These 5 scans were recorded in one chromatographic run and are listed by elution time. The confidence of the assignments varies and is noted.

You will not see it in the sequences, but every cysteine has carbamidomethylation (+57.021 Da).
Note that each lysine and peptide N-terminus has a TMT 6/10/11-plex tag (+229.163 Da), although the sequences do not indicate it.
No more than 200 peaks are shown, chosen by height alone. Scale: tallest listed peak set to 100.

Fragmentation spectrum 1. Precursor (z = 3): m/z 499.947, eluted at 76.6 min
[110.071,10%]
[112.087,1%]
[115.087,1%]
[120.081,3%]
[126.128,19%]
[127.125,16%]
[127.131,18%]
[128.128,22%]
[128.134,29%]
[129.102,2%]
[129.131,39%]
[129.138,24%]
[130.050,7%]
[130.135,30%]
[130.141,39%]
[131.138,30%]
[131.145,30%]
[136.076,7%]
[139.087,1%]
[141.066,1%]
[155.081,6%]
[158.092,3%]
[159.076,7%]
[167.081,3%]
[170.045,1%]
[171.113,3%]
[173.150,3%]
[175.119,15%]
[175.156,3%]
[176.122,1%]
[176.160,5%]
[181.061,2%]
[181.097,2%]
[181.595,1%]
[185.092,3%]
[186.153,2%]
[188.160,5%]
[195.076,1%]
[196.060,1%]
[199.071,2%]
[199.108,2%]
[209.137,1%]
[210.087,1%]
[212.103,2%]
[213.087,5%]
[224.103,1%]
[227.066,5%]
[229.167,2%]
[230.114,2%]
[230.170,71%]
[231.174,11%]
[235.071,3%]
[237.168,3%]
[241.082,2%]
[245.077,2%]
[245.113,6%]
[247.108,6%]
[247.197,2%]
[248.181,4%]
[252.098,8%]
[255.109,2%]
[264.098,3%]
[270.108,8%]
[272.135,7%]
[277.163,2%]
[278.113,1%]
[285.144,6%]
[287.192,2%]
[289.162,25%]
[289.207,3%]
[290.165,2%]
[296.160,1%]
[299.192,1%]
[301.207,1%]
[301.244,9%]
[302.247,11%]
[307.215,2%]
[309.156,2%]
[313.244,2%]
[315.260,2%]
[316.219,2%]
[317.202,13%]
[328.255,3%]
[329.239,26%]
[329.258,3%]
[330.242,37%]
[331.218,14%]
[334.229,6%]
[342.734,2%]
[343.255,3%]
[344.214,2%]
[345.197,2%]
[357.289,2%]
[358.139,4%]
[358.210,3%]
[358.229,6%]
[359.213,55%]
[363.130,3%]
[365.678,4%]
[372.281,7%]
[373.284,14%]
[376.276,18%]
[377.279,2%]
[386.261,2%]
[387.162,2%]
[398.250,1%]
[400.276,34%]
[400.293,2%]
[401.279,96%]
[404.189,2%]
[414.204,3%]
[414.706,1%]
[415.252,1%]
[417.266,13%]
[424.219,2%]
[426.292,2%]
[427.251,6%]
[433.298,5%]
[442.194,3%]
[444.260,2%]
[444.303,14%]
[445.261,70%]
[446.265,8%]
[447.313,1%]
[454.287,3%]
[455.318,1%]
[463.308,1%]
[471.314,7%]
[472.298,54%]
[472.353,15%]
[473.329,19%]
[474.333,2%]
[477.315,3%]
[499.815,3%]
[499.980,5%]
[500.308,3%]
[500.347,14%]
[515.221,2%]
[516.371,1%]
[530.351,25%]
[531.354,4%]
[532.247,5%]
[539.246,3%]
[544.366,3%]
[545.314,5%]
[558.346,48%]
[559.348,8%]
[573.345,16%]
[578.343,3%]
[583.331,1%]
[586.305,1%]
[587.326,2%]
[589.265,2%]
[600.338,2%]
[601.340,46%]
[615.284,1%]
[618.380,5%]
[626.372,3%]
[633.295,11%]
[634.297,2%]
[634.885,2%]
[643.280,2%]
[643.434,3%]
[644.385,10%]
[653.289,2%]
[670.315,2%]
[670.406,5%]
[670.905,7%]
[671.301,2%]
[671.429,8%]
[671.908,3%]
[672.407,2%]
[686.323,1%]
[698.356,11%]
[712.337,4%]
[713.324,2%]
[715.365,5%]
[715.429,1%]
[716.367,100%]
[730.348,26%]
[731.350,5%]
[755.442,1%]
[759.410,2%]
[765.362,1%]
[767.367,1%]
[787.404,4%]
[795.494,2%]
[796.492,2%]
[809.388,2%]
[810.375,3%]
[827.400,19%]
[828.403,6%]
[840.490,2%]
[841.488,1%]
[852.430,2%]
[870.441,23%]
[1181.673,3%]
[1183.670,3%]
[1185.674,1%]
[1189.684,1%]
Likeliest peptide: SQLLPPTQN[Deamidated]NR, very high
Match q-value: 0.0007
Annotation: tag ion (230.17), b_2 (445.26), b_3 (558.35), reporter (129.13), reporter (130.14), reporter (131.14), reporter (131.15), reporter (130.14), reporter (128.13), y_6 (730.35), a_3 (530.35), y_2 (289.16), reporter (129.14), reporter (128.13), reporter (126.13), y_7 (827.40), reporter (127.13), reporter (127.13), y_1 (175.12), b_1 (317.20), a_2 (417.27), y_5 (633.30), tag ion iso1 (231.17), b_2 iso1 (446.27), b_3 iso1 (559.35), b_4 (671.43), y_2-NH3 (272.14), b_2-H2O (427.25), y_7 iso1 (828.40), y_6 iso1 (731.35), y_4 (532.25), a_3 iso1 (531.35), y_6^2 (365.68), y_6-H2O (712.34), y_7^2 (414.20), y_7-NH3 (810.38), a_4 (643.43), int PPTQN[Deamidated] (539.25), y_1-NH3 (158.09), int PTQN[Deamidated] (442.19), a_1 (289.21), y_3 (404.19), y_6-NH3 (713.32), y_3-NH3 (387.16), int PPTQN[Deamidated]N (653.29), int PPTQ (424.22), y_7-H2O (809.39), y_4-NH3 (515.22), y_2 iso1 (290.17), y_5 iso1 (634.30), y_5-H2O (615.28), y_1 iso1 (176.12), imm. R-NH3 (112.09), y_7^2 iso1 (414.71), int PPT (296.16)

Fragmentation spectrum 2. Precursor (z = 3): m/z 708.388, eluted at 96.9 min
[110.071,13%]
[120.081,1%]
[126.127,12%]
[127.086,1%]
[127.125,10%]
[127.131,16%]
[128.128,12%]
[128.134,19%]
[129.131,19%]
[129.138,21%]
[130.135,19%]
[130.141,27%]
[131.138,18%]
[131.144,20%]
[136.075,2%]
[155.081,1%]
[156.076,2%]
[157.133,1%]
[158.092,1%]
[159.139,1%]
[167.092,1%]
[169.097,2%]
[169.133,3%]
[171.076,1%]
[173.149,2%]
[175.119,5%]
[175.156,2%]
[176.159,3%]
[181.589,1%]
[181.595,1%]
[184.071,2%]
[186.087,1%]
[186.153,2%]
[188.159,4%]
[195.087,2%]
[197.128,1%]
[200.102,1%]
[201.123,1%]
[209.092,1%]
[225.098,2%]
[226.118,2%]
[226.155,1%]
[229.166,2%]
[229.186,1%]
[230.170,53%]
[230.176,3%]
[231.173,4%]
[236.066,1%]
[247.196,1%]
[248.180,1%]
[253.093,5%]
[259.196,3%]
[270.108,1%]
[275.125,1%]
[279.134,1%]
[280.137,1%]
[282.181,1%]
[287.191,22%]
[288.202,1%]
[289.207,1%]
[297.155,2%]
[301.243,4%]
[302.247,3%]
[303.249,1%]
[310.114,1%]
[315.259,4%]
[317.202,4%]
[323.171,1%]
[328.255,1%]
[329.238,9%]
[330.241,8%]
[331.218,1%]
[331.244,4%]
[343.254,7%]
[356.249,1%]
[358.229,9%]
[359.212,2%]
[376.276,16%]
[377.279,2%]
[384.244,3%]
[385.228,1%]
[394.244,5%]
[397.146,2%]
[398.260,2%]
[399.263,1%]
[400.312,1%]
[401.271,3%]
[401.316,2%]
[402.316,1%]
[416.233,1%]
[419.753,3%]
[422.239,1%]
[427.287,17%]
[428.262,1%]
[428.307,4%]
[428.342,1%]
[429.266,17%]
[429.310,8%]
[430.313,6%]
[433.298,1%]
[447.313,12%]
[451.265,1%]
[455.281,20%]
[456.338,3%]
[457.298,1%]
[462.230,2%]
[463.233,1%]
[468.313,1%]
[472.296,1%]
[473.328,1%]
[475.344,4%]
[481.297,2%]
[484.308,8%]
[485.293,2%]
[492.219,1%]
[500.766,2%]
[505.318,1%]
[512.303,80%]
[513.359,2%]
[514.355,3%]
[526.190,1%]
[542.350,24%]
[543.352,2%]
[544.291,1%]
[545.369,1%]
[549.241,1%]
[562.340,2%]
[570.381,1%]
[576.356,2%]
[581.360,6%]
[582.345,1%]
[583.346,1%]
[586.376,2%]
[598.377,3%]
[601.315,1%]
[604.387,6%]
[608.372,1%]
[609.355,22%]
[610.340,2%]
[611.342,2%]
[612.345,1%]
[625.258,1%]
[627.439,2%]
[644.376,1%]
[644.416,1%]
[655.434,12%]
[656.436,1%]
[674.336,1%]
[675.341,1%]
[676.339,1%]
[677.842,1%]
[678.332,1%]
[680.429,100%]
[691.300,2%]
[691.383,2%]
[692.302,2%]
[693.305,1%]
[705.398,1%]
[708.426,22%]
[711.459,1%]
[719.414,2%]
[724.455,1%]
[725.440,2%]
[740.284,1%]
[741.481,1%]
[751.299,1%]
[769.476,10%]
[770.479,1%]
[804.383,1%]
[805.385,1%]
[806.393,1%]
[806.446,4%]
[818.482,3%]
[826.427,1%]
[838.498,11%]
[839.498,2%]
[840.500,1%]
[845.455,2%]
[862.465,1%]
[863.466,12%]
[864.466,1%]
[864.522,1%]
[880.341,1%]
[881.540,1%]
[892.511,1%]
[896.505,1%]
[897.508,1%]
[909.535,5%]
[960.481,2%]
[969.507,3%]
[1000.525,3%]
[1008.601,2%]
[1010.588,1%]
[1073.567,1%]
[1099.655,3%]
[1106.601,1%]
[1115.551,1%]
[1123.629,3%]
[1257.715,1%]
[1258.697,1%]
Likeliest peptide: QALLNS[Dehydrated]AVDHGSDEVK, high
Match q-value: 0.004
Annotation: tag ion (230.17), reporter (130.14), b_3 (542.35), reporter (129.14), reporter (131.14), reporter (129.13), reporter (128.13), reporter (130.14), reporter (131.14), b_2 (429.27), y_1 (376.28), reporter (127.13), imm. H (110.07), reporter (126.13), b_4 (655.43), y_6 (863.47), reporter (128.13), b_6 (838.50), reporter (127.13), b_5 (769.48), b_1 (358.23), y_3 (604.39), b_7 (909.54), y_2 (475.34), y_5 (806.45), tag ion iso1 (231.17), b_9 (1123.63), a_3 (514.36), y_7 (1000.53), a_2 (401.27), y_4 (719.41), y_3-H2O (586.38), int DHGS (397.15), y_1 iso1 (377.28), b_3 iso1 (543.35), b_8 (1008.60), y_6-H2O (845.46), y_7^2 (500.77), b_6 iso1 (839.50), a_4 (627.44), int LNS[Dehydrated] (297.16), a_5 (741.48), y_8 (1115.55), a_7 (881.54), int DHG (310.11), b_6 iso2 (840.50), b_4 iso1 (656.44), b_5 iso1 (770.48), b_9-NH3 (1106.60), y_11^2 (677.84), b_7-NH3 (892.51), y_6 iso1 (864.47)

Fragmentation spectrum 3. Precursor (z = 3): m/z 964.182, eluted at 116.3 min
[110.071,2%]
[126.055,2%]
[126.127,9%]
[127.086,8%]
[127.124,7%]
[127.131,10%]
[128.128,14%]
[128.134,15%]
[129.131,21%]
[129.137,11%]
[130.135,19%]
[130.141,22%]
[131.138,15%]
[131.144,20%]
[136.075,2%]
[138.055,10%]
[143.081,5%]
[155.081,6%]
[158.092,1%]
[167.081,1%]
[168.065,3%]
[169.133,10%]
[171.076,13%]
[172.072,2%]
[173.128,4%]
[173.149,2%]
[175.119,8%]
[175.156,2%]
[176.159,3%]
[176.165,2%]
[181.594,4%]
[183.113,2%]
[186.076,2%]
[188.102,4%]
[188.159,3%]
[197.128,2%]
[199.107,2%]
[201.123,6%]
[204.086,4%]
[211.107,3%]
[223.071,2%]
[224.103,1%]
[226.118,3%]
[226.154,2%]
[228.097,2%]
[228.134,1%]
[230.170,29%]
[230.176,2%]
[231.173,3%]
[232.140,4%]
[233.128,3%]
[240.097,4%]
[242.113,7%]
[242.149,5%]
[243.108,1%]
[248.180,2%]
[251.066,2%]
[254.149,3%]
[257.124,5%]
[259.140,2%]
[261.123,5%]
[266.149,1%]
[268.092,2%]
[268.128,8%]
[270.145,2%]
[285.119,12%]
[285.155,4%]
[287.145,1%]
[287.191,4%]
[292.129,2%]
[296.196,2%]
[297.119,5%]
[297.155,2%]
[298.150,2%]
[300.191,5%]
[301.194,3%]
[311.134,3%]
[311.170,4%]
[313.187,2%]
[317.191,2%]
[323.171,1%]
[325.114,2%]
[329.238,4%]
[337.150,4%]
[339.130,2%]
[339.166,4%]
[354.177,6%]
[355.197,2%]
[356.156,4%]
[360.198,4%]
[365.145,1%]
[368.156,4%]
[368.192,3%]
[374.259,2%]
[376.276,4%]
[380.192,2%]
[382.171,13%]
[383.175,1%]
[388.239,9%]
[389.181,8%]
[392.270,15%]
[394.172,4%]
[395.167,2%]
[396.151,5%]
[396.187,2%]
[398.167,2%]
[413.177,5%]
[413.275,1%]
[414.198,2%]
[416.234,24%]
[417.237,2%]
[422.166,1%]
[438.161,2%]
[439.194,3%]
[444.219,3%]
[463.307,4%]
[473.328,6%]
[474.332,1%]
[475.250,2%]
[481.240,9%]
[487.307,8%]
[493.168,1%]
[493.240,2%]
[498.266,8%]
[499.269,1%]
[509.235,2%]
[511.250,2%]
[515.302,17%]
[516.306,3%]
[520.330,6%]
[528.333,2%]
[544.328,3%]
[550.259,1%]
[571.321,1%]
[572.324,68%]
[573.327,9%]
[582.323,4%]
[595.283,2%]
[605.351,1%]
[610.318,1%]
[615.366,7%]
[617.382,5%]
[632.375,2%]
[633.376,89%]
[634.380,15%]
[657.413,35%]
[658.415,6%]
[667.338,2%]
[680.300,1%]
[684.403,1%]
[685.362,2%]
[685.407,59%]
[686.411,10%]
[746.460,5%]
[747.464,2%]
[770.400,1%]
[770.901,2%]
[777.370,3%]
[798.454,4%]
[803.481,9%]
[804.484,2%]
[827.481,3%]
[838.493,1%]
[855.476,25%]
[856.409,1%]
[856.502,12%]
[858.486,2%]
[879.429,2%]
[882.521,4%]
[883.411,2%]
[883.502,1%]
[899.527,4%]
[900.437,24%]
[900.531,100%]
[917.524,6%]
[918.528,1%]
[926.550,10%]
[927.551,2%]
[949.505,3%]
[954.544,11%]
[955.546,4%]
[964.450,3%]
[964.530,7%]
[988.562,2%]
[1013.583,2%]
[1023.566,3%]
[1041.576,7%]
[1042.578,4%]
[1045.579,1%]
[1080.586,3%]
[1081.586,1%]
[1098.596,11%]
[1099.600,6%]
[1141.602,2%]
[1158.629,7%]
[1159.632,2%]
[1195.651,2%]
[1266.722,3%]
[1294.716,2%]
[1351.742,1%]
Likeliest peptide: not identified

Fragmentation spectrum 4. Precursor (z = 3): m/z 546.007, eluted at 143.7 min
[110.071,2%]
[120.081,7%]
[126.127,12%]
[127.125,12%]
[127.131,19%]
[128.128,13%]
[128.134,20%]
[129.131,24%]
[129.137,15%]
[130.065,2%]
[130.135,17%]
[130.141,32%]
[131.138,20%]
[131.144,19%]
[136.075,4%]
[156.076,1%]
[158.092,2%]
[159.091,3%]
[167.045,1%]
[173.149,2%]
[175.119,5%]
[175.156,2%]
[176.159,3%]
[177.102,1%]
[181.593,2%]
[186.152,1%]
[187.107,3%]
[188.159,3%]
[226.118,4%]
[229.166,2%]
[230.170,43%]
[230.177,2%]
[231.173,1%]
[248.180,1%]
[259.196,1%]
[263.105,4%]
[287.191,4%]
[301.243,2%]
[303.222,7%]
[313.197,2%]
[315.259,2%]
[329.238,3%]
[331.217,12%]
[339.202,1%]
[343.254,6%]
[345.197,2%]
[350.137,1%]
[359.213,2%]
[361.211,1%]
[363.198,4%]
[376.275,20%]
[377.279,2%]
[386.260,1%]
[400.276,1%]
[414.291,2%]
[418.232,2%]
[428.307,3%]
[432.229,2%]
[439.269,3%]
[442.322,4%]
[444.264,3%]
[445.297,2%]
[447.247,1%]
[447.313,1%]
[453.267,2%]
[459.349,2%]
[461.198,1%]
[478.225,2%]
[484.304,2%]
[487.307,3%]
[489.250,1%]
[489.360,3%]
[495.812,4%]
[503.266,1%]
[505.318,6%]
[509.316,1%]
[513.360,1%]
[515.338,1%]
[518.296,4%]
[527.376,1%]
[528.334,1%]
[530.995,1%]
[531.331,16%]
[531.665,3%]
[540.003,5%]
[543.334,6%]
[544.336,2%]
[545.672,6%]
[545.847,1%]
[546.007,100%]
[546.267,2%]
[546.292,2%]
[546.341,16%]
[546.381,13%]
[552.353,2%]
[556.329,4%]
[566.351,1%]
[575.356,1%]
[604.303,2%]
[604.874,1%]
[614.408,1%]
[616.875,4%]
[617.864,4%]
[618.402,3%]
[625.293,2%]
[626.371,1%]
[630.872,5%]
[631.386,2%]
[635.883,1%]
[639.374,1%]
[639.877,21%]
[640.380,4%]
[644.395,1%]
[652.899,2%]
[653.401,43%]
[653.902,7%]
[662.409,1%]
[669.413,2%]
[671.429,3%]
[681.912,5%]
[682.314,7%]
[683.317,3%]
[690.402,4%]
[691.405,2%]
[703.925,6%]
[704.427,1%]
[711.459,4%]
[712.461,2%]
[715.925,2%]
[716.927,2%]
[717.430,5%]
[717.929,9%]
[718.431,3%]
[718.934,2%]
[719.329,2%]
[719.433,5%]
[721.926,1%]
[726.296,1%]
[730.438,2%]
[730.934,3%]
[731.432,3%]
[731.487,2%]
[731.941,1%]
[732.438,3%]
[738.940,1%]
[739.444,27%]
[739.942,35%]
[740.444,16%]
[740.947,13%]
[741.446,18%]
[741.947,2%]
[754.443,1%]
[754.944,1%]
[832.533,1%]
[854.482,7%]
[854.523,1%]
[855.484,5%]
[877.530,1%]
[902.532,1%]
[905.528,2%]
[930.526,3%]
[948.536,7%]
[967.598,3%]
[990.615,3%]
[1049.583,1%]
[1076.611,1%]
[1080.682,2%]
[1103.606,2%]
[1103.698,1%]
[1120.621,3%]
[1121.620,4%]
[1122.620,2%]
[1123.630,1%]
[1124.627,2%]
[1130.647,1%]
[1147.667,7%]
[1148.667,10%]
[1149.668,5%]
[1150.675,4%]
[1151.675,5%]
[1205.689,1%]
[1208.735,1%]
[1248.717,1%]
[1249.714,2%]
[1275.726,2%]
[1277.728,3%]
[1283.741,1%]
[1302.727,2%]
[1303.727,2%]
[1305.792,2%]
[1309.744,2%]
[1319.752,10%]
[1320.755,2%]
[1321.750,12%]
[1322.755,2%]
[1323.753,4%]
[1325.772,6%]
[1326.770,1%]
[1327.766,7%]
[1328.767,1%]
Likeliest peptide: no confident match

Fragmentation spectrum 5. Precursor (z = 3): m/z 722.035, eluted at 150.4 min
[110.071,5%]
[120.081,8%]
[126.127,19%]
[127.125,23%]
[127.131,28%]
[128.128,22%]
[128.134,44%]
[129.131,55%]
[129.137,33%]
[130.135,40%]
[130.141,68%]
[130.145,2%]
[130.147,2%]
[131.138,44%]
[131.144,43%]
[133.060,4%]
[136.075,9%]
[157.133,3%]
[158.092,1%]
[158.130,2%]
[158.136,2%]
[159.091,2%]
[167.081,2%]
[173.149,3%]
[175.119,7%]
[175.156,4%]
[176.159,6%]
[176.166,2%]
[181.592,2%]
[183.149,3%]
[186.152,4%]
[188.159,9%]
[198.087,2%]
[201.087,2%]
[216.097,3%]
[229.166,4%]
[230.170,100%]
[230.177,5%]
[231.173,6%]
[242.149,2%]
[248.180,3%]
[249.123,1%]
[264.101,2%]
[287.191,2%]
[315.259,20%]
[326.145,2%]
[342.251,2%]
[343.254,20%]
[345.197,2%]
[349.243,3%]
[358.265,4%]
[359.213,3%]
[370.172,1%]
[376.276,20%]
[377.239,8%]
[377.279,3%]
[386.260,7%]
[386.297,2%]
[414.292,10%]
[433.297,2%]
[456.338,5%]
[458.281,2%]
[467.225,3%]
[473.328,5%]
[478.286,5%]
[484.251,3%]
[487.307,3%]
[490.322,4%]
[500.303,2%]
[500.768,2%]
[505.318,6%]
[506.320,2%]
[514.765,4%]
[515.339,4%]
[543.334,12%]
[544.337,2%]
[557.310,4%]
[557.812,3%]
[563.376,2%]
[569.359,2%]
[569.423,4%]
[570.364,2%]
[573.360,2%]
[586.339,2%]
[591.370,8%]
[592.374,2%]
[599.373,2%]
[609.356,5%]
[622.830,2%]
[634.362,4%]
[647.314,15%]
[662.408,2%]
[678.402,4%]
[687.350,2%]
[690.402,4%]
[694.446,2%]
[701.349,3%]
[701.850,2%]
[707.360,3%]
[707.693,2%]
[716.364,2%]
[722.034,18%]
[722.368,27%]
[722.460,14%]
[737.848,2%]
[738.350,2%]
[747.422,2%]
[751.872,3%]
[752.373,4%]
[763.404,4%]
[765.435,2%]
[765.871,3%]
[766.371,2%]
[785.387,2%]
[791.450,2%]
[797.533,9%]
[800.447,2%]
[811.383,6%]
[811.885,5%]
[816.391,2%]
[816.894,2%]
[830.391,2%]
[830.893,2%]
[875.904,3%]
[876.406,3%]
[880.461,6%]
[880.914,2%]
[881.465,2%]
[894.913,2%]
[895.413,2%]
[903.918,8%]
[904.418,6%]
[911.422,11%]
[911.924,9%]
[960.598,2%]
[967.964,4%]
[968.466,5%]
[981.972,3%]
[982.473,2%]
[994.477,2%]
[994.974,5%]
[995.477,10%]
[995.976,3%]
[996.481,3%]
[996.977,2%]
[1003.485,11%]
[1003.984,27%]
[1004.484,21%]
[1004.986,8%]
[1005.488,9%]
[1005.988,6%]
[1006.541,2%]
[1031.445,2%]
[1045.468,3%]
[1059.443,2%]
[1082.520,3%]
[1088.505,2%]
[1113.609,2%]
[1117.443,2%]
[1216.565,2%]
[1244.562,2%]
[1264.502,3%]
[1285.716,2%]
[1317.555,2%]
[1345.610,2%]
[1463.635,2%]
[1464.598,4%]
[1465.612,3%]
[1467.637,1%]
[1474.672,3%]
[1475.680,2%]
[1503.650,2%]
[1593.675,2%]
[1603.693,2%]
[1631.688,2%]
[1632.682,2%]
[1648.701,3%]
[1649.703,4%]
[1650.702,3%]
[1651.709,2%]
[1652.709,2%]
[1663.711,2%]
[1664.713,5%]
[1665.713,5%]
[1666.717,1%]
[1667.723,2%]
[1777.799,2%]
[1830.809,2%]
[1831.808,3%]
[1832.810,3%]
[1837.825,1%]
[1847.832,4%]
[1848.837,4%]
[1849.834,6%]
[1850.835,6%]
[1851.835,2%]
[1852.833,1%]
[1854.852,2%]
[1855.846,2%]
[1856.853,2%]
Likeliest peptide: IAEFTTNLMEEEEK + a sodium ion in place of a proton (+21.982 Da) (site open), high
Annotation: tag ion (230.17), reporter (130.14), reporter (129.13), reporter (128.13), reporter (131.14), reporter (131.14), reporter (130.14), reporter (129.14), reporter (127.13), precursor^3 iso1 (722.37), reporter (127.13), reporter (128.13), y_1 (376.28), a_1 (315.26), b_1 (343.25), reporter (126.13), precursor^3 (722.03), b_3 (543.33), y_13^2 (911.42), b_2 (414.29), y_13^2 iso1 (911.92), imm. F (120.08), y_11^2 (811.38), tag ion iso1 (231.17), y_2 (505.32), y_11^2 iso1 (811.89), y_4 (763.40), y_3 (634.36), y_1-H2O (358.27), b_4 (690.40), a_3 (515.34), y_1 iso1 (377.28), y_12^2 iso1 (876.41), y_12^2 (875.90), y_6 (1045.47), y_2-H2O (487.31), b_3 iso1 (544.34), precursor-NH3^3 (716.36), b_5 (791.45), a_2 (386.30), b_7 (1006.54), y_10^2 iso1 (738.35), y_10^2 (737.85), a_4 (662.41), reporter (130.15), y_2 iso1 (506.32), reporter (130.15)

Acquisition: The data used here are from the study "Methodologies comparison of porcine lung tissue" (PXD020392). Origin (species): Sus scrofa domesticus. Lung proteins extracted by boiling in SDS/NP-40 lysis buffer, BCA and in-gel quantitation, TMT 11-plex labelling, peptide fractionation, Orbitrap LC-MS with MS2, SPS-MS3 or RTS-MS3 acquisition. Experimental condition: material: lung tissue; tmt mix: control and hydrogen sulfide inhalation lung samples; fraction: fraction 4. The enzyme used for digestion was trypsin. Setup: Orbitrap Fusion Lumos, HCD.